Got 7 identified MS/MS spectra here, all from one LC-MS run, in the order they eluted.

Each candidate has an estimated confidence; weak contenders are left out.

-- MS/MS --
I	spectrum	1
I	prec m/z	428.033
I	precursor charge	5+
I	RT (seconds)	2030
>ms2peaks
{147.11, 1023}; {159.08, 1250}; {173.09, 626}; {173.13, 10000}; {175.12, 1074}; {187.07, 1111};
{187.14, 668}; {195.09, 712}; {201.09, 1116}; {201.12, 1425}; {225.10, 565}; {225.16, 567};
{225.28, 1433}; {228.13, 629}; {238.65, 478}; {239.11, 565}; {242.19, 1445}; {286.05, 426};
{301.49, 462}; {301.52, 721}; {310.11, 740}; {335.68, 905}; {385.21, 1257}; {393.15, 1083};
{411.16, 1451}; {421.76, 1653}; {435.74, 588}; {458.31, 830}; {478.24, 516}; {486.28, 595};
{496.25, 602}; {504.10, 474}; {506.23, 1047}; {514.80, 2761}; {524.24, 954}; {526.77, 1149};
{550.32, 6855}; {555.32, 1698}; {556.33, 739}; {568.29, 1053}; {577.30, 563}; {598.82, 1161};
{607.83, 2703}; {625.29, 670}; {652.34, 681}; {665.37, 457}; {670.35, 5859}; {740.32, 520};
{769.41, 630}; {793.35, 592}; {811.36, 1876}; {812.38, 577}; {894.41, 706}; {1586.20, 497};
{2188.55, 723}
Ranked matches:
1. LKAEVSHTADTITVDGHTIK (very likely, 90%)
Explained intensity: 27%; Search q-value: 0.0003; Precursor neutral mass: 2135.129 Da; Order not shown by the fragments: L1-K2, A3-D10, G16-I19
Assignments: y6 at 670.35 | y5 at 555.32 | int. DGHT at 411.16 | b2 at 242.19 | y7 2+ at 385.21 | b10 2+ at 526.77 | b11-H2O 2+ at 568.29 | y1 at 147.11 | y6 2+ at 335.68 | int. DGH at 310.11 | y6-H2O at 652.34 | y7 at 769.41 | y8 2+ at 435.74 | b2-NH3 at 225.16 | b11 2+ at 577.30

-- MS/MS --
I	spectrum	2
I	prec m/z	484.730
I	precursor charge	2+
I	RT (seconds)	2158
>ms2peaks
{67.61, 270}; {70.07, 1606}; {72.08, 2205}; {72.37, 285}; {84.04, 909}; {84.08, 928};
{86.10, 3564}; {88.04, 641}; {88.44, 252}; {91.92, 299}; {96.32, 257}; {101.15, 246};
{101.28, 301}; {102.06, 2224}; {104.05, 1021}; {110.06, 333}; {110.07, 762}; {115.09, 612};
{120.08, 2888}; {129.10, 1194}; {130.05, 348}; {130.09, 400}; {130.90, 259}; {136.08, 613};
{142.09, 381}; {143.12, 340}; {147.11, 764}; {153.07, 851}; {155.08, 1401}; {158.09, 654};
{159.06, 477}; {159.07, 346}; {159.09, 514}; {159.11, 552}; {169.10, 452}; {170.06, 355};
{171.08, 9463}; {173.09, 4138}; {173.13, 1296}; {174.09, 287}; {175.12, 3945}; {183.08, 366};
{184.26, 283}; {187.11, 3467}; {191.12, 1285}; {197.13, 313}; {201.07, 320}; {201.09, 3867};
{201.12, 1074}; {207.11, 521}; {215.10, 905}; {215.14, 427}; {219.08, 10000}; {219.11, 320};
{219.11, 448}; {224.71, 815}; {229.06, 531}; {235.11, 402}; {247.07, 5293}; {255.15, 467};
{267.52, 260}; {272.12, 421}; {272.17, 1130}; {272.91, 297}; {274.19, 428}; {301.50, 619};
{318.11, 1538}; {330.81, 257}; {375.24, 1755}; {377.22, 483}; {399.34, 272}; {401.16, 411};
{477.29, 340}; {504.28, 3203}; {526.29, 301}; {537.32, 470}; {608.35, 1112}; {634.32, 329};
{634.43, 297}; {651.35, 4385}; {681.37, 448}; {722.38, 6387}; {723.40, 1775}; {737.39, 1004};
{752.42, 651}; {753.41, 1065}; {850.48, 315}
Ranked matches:
1. DMAFETVR (near certain, 99%)
Explained intensity: 48%; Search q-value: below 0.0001; Precursor neutral mass: 967.445 Da; Order not shown by the fragments: D1-M2
Assignments: a2 at 219.08 | y6 at 722.38 | b2 at 247.07 | y5 at 651.35 | y1 at 175.12 | y4 at 504.28 | immonium F at 120.08 | immonium E at 102.06 | immonium V at 72.08 | y3 at 375.24 | b3 at 318.11 | int. TV-CO at 173.13 | int. AF-CO at 191.12 | int. TV at 201.12 | immonium M at 104.05 | immonium E-H2O at 84.04 | y1-NH3 at 158.09 | a1 at 88.04 | b2-H2O at 229.06 | int. AF at 219.11 | y2 at 274.19 | y5-NH3 at 634.32

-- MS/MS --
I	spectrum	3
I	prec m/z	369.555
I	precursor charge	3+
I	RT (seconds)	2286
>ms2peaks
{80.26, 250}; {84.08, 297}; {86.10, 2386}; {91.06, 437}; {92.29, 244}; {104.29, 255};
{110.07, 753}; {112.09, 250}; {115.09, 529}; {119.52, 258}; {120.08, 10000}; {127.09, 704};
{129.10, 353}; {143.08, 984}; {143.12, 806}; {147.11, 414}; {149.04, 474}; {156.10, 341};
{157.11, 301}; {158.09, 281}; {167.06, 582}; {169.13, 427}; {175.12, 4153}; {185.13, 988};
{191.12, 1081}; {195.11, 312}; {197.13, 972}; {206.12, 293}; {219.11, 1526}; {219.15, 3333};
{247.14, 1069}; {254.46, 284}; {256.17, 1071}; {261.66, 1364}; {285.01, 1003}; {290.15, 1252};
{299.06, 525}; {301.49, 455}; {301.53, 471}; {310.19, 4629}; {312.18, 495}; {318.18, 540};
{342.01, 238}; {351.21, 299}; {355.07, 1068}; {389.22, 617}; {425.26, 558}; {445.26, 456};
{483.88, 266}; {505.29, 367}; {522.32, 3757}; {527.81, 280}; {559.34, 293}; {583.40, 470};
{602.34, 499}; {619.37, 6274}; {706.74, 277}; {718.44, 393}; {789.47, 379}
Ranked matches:
1. VFAAVPPLHR (near certain, 99%)
Explained intensity: 79%; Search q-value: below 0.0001; Precursor neutral mass: 1105.643 Da; Order not shown by the fragments: V1-F2
Assignments: immonium F at 120.08 | y5 at 619.37 | y5 2+ at 310.19 | y1 at 175.12 | y4 at 522.32 | a2 at 219.15 | immonium L/I at 86.10 | int. FA at 219.11 | y4 2+ at 261.66 | int. FAA at 290.15 | int. FA-CO at 191.12 | b2 at 247.14 | int. AA at 143.08 | int. VP at 197.13 | immonium H at 110.07 | b4 at 389.22 | y3 at 425.26 | b3 at 318.18 | int. AA-CO at 115.09 | y5-NH3 at 602.34 | y2 at 312.18 | int. PPLH at 445.26 | int. VP-CO at 169.13 | y6 at 718.44 | y7 at 789.47 | y4-NH3 at 505.29 | int. PP at 195.11 | y1-H2O at 157.11 | y6-NH3 2+ at 351.21 | y1-NH3 at 158.09 | immonium R-NH3 at 112.09

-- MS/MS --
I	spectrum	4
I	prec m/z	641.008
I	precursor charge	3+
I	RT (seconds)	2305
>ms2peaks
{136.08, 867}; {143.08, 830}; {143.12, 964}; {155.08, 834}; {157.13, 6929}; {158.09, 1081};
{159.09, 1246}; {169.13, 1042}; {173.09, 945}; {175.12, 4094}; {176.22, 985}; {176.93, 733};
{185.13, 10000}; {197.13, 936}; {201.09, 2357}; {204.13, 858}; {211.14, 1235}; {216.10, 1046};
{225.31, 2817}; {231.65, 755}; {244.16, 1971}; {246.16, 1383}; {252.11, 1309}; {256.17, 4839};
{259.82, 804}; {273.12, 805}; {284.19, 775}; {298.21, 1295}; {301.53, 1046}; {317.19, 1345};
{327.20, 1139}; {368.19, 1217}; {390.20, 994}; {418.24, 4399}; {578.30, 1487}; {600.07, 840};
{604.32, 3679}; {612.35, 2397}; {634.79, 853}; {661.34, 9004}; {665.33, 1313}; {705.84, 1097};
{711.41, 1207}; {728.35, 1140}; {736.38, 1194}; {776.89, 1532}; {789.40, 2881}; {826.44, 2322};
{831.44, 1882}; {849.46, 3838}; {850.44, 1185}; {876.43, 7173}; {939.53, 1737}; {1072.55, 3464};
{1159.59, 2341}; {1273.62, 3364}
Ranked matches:
1. IAALAAHNSPVSQGWTAAR (near certain, 99%)
Explained intensity: 70%; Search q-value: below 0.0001; Precursor neutral mass: 1920.002 Da; Order not shown by the fragments: I1-A2, P10-V11
Assignments: b2 at 185.13 | y6 at 661.34 | y8 at 876.43 | a2 at 157.13 | b3 at 256.17 | y4 at 418.24 | y1 at 175.12 | b9 at 849.46 | y5 at 604.32 | y10 at 1072.55 | y12 at 1273.62 | y7 at 789.40 | y11 at 1159.59 | b9-H2O at 831.44 | y15 2+ at 776.89 | y2 at 246.16 | y3 at 317.19 | int. HN at 252.11 | immonium W at 159.09 | int. AALA at 327.20 | y13 2+ at 705.84 | y1-NH3 at 158.09 | int. SQ at 216.10 | int. PV-CO at 169.13 | int. TA at 173.09 | int. PV at 197.13 | int. TA-H2O at 155.08 | int. AA at 143.08

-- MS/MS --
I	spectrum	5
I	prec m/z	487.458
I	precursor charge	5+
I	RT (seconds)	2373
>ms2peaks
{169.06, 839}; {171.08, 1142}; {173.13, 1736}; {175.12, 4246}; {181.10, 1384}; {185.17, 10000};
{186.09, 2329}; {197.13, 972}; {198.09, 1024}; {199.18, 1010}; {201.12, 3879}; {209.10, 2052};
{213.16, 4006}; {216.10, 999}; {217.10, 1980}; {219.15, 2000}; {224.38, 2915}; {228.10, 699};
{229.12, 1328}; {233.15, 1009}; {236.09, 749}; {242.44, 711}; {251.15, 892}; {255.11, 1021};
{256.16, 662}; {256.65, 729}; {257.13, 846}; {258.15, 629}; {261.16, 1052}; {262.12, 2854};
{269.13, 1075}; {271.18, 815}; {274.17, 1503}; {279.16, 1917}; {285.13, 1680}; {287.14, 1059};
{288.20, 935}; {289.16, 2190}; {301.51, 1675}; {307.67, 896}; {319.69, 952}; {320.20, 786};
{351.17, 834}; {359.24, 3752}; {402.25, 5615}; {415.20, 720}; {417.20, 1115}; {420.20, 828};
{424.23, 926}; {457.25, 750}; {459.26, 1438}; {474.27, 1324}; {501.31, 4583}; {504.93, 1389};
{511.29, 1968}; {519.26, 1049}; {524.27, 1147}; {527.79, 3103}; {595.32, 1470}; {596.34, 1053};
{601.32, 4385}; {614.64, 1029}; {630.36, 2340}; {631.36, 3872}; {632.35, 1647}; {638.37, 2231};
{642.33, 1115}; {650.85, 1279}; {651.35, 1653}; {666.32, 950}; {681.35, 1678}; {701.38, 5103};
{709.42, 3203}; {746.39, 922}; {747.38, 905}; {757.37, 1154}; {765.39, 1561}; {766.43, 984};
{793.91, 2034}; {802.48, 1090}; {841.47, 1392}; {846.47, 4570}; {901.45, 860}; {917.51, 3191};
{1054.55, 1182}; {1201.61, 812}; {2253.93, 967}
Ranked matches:
1. IVFNTGSGAGQTVFHAHAHVLGGR (near certain, 99%)
Explained intensity: 58%; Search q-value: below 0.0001; Precursor neutral mass: 2432.254 Da; Order not shown by the fragments: I1-V2, F3-N4, T5-G6, S7-A9, G10-Q11
Assignments: a2 at 185.17 | y4 at 402.25 | y13 2+ at 701.38 | y5 at 501.31 | y8 at 846.47 | y11 2+ at 601.32 | y1 at 175.12 | b2 at 213.16 | int. TV at 201.12 | y7 at 709.42 | y9 at 917.51 | y10 2+ at 527.79 | int. FN at 262.12 | int. GQ at 186.09 | y6 at 638.37 | y3 at 289.16 | int. HA at 209.10 | y15 2+ at 793.91 | int. TV-CO at 173.13 | int. FH at 285.13 | y12 2+ iso1 at 651.35 | y9 2+ at 459.26 | b4 at 474.27 | y12 2+ at 650.85 | y10 at 1054.55 | int. HAHA at 417.20 | y12-NH3 2+ at 642.33 | int. GQT-H2O at 269.13 | int. GQT at 287.14 | y10-NH3 2+ at 519.26 | int. NT-H2O at 198.09 | int. NT at 216.10 | y6 2+ at 319.69 | y18 2+ at 901.45 | int. AGQ at 257.13 | b4-NH3 at 457.25

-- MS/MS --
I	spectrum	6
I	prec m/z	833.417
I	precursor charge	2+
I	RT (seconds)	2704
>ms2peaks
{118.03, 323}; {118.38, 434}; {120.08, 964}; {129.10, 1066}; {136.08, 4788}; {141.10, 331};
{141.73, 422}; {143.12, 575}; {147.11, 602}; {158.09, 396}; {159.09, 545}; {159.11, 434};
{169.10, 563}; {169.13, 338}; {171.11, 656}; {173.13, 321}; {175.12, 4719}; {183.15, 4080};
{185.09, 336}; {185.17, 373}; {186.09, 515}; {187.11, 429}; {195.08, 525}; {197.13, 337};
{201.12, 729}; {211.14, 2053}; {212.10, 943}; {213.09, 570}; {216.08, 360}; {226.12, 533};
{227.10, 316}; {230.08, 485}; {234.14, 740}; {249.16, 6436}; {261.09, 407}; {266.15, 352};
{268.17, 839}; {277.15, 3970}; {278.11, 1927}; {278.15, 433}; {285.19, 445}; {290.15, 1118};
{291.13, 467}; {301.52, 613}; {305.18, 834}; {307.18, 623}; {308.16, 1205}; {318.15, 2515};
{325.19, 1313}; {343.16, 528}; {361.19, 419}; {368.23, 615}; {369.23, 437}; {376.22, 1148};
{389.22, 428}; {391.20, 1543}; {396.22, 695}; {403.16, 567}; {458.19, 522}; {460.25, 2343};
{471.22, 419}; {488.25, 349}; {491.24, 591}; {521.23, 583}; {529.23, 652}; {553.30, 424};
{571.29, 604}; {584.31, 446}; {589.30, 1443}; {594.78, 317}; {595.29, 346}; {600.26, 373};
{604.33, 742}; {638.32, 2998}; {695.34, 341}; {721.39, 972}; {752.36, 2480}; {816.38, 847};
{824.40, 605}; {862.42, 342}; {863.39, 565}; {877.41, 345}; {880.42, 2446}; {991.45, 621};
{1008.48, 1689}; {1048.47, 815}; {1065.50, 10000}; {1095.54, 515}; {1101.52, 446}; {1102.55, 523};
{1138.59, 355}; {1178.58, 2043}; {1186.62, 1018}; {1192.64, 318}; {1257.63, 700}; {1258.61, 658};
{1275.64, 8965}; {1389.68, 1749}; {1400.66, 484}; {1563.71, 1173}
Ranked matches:
1. IYNPLGQQYEAVDR (near certain, 99%)
Explained intensity: 69%; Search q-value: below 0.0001; Precursor neutral mass: 1664.819 Da; Order not shown by the fragments: I1-Y2
Assignments: y9 at 1065.50 | y11 at 1275.64 | a2 at 249.16 | immonium Y at 136.08 | y1 at 175.12 | int. PL-CO at 183.15 | b2 at 277.15 | y11 2+ at 638.32 | y6 at 752.36 | y7 at 880.42 | y4 at 460.25 | int. PL at 211.14 | y10 at 1178.58 | int. YN at 278.11 | y12 at 1389.68 | y8 at 1008.48 | b3 at 391.20 | y5 at 589.30 | int. NPL at 325.19 | y2 at 290.15 | int. NP at 212.10 | int. PLG at 268.17 | y9-NH3 at 1048.47 | y11-H2O at 1257.63 | int. PLGQ at 396.22 | y11-NH3 at 1258.61 | int. LG at 171.11 | y8-NH3 at 991.45 | precursor-H2O 2+ at 824.40 | y5-H2O at 571.29 | int. LG-CO at 143.12 | y7-NH3 at 863.39 | int. GQ at 186.09 | b5-NH3 at 584.31 | y3 at 389.22 | b4-NH3 at 471.22 | y1-NH3 at 158.09 | b4 at 488.25 | y12 2+ at 695.34

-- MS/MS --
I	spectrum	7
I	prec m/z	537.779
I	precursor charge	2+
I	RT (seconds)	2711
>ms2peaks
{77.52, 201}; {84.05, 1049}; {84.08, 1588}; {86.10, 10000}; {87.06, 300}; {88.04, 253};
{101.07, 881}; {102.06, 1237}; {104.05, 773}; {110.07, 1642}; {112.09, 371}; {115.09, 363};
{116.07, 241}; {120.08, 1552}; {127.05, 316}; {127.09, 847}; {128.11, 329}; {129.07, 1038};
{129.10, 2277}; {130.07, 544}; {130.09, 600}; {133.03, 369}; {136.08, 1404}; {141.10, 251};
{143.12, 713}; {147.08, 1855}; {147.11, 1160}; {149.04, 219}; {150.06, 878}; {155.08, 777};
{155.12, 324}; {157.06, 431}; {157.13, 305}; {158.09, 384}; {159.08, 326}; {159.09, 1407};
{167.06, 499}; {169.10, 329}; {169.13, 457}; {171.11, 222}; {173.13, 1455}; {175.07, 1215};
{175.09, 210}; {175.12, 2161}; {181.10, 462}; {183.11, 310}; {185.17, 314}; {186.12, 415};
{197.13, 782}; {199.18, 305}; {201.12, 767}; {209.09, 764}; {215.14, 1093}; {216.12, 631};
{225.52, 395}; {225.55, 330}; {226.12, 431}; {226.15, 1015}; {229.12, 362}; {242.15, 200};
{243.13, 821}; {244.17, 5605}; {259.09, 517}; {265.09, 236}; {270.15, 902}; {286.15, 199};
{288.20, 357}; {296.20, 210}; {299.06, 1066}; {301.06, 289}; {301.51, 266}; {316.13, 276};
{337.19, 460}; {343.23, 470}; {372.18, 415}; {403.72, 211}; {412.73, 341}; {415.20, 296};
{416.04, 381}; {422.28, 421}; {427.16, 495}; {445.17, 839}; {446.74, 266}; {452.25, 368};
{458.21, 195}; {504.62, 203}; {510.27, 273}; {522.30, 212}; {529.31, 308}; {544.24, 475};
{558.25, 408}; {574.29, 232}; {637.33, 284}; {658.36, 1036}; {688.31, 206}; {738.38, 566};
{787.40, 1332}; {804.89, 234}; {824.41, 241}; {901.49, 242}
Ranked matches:
1. SSLEEWVPK (near certain, 99%)
Explained intensity: 49%; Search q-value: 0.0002; Precursor neutral mass: 1073.543 Da; Order not shown by the fragments: none
Assignments: immonium L/I at 86.10 | y2 at 244.17 | y1-H2O at 129.10 | a2 at 147.08 | immonium K-NH3 at 84.08 | immonium W at 159.09 | y6 at 787.40 | immonium E at 102.06 | b2 at 175.07 | y1 at 147.11 | immonium E-H2O at 84.05 | y5 at 658.36 | y2-H2O at 226.15 | b3-H2O at 270.15 | int. EEW at 445.17 | y1-NH3 at 130.09 | int. EEW-H2O at 427.16 | int. EEWV at 544.24 | y3 at 343.23 | b2-H2O at 157.06 | int. LEE at 372.18 | int. LEEW at 558.25 | y4 at 529.31 | int. EWV at 415.20

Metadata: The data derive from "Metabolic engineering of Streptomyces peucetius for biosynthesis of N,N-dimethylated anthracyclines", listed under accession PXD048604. This one is from Streptomyces peucetius subsp. caesius. Digestion of the proteins employed trypsin. The instrument in this experiment was Q Exactive HF; ions were fragmented by HCD.